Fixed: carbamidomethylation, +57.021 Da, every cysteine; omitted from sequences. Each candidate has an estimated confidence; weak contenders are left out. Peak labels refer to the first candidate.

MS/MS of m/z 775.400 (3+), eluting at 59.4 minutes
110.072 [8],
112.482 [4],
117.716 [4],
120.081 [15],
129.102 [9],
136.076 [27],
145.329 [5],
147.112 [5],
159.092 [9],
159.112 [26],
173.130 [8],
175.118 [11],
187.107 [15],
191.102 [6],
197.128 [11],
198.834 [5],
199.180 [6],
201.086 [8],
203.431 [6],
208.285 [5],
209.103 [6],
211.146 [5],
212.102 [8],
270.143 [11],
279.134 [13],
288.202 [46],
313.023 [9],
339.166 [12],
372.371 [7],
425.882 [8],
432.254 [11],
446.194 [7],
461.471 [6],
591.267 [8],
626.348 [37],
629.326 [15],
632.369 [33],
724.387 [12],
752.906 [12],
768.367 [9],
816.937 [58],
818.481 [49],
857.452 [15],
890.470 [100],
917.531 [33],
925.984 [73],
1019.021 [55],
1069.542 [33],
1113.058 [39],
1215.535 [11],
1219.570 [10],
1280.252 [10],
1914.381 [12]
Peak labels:
y(1) +R: 175.118
y(4) +VGT: 432.254
y(6) +SI: 632.369
y(9) +VSV: 917.531
y(13)^2: 724.387
y(14)^2 +G: 752.906
y(16)^2 +GA: 816.937
y(17)^2 +F: 890.470
y(18)^2 +A: 925.984
y(20)^2 +GE: 1019.021
y(21)^2 +T: 1069.542
y(22)^2 +S: 1113.058
b(2) +VS: 187.107
b(3)-18: 270.143
a(2): 159.112
int. EA: 201.086
imm. F: 120.081
imm. W: 159.092
Rank 1: VSTGEAFGAGTWDKVSVSIVGTR - secure
Mods: none; Molecular formula: C102H162N28O34; Taxon: Homo sapiens; Order taken from the database: G4-E5, G8-A9, T11-K14, V15-V17, S18-I19, V20-T22

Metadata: Taxonomy: Homo sapiens. The peptides come from proteins digested with trypsin. Method used for fragmentation: HCD.